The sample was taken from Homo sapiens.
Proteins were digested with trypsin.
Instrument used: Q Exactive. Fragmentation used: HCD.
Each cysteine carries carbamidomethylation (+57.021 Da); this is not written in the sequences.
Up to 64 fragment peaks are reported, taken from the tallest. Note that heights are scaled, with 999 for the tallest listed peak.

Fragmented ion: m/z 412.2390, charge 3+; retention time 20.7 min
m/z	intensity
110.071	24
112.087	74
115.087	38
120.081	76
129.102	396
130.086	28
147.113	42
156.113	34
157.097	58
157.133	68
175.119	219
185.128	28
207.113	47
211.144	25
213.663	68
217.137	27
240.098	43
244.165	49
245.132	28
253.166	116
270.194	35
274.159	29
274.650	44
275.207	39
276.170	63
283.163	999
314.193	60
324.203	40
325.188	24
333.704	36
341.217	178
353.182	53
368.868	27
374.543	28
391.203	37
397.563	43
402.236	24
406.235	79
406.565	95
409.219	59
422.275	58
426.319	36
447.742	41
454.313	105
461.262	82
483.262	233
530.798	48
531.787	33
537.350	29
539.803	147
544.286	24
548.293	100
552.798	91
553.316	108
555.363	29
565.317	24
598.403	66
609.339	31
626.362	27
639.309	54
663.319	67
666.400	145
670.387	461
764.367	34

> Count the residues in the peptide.
10 residues long.

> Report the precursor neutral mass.
1233.695 Da, found by subtracting 1.00728 from the m/z and multiplying the difference by 3.

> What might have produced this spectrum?
LRALTDSFRR
Certainty: confident

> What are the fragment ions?
y1 +R at 175.119, y4 +SFR at 565.317, y4(2+) at 283.163, y6(2+) +TD at 391.203, y7(2+) +L at 447.742, y8(2+) +A at 483.262, y9(3+) +R at 374.543, b2 +LR at 270.194, b4 +AL at 454.313, b5 +T at 555.363, b6 +D at 670.387, b9(2+) +SFR at 530.798, y2-NH3 at 314.193, y3-NH3 at 461.262, y4-NH3 at 548.293, y4-H2O(2+) at 274.159, y4-NH3(2+) at 274.650, y5-NH3 at 663.319, y6-NH3 at 764.367, y9-NH3(2+) at 552.798, b2-NH3 at 253.166, b3-NH3 at 324.203, b5-H2O at 537.350, a4 at 426.319, precursor-H2O(3+) at 406.235, precursor-NH3(3+) at 406.565, internal AL-CO at 157.133, internal AL at 185.128, R-NH3 immonium at 112.087, F immonium at 120.081